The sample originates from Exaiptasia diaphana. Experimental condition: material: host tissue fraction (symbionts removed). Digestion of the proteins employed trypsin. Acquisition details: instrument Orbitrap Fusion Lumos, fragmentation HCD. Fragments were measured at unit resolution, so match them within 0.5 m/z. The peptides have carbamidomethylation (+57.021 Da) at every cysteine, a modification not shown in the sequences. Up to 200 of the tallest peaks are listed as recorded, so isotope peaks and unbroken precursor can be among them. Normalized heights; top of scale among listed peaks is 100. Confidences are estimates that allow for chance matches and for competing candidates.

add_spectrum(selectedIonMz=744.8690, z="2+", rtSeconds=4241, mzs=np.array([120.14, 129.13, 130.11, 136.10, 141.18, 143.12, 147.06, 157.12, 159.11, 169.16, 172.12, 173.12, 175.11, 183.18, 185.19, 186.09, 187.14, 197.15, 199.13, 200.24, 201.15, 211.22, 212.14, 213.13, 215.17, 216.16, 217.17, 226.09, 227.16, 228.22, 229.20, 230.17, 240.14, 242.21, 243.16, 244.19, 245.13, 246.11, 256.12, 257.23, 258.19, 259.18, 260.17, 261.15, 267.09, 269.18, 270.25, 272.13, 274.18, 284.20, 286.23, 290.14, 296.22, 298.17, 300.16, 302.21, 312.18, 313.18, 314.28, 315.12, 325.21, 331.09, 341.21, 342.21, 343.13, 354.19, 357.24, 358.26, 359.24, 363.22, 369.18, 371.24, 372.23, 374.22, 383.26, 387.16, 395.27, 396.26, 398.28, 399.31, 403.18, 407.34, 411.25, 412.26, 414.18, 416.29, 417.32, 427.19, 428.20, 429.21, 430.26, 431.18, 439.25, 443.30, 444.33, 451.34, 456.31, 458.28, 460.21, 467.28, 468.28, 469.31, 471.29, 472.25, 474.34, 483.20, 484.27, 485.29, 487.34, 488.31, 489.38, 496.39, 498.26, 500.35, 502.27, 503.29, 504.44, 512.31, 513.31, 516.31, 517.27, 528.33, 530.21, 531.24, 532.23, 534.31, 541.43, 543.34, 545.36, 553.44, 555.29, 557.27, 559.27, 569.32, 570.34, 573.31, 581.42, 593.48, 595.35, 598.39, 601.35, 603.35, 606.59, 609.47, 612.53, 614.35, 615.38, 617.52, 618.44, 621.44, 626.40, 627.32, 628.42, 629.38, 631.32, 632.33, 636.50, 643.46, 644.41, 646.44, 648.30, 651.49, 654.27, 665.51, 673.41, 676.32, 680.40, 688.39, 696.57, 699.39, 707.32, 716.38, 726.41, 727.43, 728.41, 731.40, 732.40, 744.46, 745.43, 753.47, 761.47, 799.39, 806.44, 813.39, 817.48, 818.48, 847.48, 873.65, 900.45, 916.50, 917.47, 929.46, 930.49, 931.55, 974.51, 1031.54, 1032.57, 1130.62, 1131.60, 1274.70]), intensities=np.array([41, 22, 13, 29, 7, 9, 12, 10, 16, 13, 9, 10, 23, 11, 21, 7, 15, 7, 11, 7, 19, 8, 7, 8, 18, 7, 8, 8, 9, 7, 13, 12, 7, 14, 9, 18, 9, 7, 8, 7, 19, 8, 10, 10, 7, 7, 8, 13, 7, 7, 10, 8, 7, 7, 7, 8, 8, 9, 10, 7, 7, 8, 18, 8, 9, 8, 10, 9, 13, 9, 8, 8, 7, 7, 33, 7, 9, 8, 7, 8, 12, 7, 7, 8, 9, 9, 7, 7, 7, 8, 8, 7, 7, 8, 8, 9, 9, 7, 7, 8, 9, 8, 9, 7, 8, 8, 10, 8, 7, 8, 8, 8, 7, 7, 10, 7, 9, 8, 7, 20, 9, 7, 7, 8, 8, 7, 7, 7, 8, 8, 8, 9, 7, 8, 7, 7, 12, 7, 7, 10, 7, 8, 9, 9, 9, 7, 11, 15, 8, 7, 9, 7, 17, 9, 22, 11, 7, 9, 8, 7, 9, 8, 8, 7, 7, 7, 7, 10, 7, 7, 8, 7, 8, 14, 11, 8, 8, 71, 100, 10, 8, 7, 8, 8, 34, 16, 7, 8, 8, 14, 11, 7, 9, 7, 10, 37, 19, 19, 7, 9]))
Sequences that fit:
1. VDGSVDVWDLLDR (0.99)
Modifications: none
Theoretical neutral mass: 1487.7256 Da
Precursor error: -1.5 ppm
Share of listed intensity explained: 20%
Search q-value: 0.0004
Stretches of unproven order: V1-D2
Peak assignments: y1-H2O+ (157.12), immonium W (159.11), y1+ (175.11), a2+ (187.14), b2-H2O+ (197.15), b2+ (215.17), a3+ (244.19), b3+ (272.13), y2+ (290.14), b4-H2O+ (341.21), b4+ (359.24), y3+ (403.18), b5+ (458.28), y4+ (516.31), y4+ 13C (517.27), b6-H2O+ (555.29), b6+ (573.31), y5-NH3+ (614.35), y5+ (631.32), y5+ 13C (632.33), y6+ (817.48), y6+ 13C (818.48), y7+ (916.50), y8+ (1031.54), y8+ 13C (1032.57), y9+ (1130.62), y9+ 13C (1131.60), y11+ (1274.70)